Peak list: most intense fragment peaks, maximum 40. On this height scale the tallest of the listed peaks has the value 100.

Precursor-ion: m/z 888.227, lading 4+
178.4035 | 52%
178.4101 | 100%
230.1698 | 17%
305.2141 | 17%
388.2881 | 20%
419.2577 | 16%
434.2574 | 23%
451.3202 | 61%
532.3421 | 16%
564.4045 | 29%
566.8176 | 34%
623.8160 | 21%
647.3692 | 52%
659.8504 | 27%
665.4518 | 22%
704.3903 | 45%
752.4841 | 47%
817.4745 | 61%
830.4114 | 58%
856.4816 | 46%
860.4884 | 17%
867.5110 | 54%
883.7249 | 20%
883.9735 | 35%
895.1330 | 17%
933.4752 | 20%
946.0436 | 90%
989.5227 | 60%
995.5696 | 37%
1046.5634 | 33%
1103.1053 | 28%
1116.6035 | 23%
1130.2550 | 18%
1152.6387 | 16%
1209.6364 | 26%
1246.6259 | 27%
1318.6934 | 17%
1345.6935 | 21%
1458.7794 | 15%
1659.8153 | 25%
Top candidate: [TMTpro]-NIDGIGDQEVIK[TMTpro]PEN[Deamidated]GEHQDSTLK[TMTpro]
Confidence: near certain, 98%
Could also be: none
Modifications: a TMTpro tag on the N-terminus, a TMTpro tag on K12, deamidation on N15 and a TMTpro tag on K24
Molecular formula: C134[13C]21H252N34[15N]6O53
Matched intensity: 82%
Backbone bonds with an ion: 18 of 23
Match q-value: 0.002
Observed mass: 3548.879 Da
Labelled peaks: 946.0436 -> b12 2+ | 451.3202 -> y1 | 817.4745 -> b5 | 989.5227 -> b7 | 830.4114 -> y12 2+ | 867.5110 -> y5 | 647.3692 -> b3 | 752.4841 -> y4 | 856.4816 -> b6-H2O | 704.3903 -> b4 | 995.5696 -> y6 | 883.9735 -> p-NH3 4+ | 566.8176 -> y7 2+ | 1046.5634 -> y13 2+ | 564.4045 -> y2 | 1103.1053 -> y14 2+ | 1246.6259 -> b9 | 659.8504 -> y9 2+ | 1209.6364 -> b17 2+ | 1659.8153 -> y12 | 434.2574 -> y5 2+ | 1116.6035 -> b15 2+ | 665.4518 -> y3 | 1345.6935 -> b10 | 883.7249 -> p-H2O 4+ | 933.4752 -> b20 3+ | 895.1330 -> b19 3+ | 305.2141 -> intact tag | 1318.6934 -> y9 | 532.3421 -> b2 | 419.2577 -> b1 | 1152.6387 -> y15 2+ | 1458.7794 -> b11

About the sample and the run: Source organism: Homo sapiens. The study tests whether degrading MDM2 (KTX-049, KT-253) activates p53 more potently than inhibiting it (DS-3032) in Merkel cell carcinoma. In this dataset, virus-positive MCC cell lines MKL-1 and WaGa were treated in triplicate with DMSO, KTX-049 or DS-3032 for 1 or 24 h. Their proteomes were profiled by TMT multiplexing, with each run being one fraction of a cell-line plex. The proteins were cleaved with trypsin. Acquired on Orbitrap Fusion Lumos with HCD.